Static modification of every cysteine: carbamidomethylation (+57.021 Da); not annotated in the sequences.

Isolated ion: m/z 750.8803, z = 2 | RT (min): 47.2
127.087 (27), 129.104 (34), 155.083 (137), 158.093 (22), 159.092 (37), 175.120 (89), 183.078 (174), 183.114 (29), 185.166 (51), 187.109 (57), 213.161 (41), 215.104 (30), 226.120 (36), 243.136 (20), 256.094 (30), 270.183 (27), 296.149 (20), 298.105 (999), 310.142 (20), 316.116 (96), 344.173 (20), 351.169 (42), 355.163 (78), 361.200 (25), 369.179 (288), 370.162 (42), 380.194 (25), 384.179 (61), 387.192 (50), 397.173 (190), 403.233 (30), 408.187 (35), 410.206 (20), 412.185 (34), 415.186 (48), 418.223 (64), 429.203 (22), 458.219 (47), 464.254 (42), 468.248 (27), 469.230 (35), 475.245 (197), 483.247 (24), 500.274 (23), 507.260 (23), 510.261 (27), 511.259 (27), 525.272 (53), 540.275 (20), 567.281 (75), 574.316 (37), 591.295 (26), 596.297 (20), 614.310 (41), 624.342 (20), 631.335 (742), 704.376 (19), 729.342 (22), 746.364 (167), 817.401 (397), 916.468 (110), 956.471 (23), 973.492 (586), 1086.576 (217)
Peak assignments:
| m/z | ion |
|---|---|
| 175.120 | y1 |
| 361.200 | y2 |
| 418.223 | y3 |
| 475.245 | y4 |
| 574.316 | y5 |
| 631.335 | y6 |
| 746.364 | y7 |
| 817.401 | y8 |
| 916.468 | y9 |
| 973.492 | y10 |
| 1086.576 | y11 |
| 316.116 | b3 |
| 415.186 | b4 |
| 158.093 | y1-NH3 |
| 344.173 | y2-NH3 |
| 458.219 | y4-NH3 |
| 614.310 | y6-NH3 |
| 729.342 | y7-NH3 |
| 956.471 | y10-NH3 |
| 183.078 | b2-H2O |
| 298.105 | b3-H2O |
| 397.173 | b4-H2O |
| 510.261 | b5-H2O |
| 567.281 | b6-H2O |
| 387.192 | a4 |
| 185.166 | int VL-CO |
| 187.109 | int DV-CO |
| 213.161 | int VL |
| 215.104 | int DV |
| 270.183 | int VLG |
| 159.092 | W immonium |
Plausible peptides:
#1 [Acetyl]-SADVLGVADGVGGWR, 0.99
PTMs: acetylation on the N-terminus
Calculated monoisotopic mass: 1499.7369 Da
Precursor mass error: +6.1 ppm
Intensity explained: 77%
From protein: Protein phosphatase PTC7 homolog (PPTC7, Q8NI37)
Location: 70-84
Taxon: Homo sapiens
Residues whose order the peaks leave open: S1-D3

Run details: Derived from Homo sapiens. Peptides were generated by digestion with trypsin. The spectra were recorded with HCD fragmentation.